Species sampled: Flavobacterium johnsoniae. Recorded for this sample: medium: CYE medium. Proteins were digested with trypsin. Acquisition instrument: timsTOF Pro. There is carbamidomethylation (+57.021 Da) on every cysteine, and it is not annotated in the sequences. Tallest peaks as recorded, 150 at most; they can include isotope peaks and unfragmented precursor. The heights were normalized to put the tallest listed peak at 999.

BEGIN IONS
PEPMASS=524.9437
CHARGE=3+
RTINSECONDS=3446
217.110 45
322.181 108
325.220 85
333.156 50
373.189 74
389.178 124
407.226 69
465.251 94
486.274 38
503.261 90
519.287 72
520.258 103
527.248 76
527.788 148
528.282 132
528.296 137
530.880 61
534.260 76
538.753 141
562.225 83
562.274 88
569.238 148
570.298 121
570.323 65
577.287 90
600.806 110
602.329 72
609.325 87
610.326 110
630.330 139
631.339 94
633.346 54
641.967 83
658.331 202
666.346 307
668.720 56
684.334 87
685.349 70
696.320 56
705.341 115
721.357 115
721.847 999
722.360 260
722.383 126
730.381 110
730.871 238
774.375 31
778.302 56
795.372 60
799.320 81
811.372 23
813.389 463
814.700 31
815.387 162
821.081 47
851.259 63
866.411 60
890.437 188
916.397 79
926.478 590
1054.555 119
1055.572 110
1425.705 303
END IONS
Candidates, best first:
- IQNYKIENFTFR	very high, 99%
Modifications: none; Molecular formula: C73H109N19O20; Calculated monoisotopic mass: 1571.8096 Da; Precursor error: -0.2 ppm; Share of listed intensity explained: 43%; Bonds covered: 8 of 11; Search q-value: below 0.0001; Order taken from the database: F9-R12
What each peak is: 527.788 is y8^2+, 570.298 is y4, 600.806 is y9-17^2+, 609.325 is y9^2+, 630.330 is b5-17, 631.339 is b5-17 isotope, 666.346 is y10^2+, 684.334 is y5, 721.357 is y11-18^2+, 721.847 is y11-17^2+, 730.381 is y11^2+, 795.372 is y6-18, 813.389 is y6, 926.478 is y7, 1054.555 is y8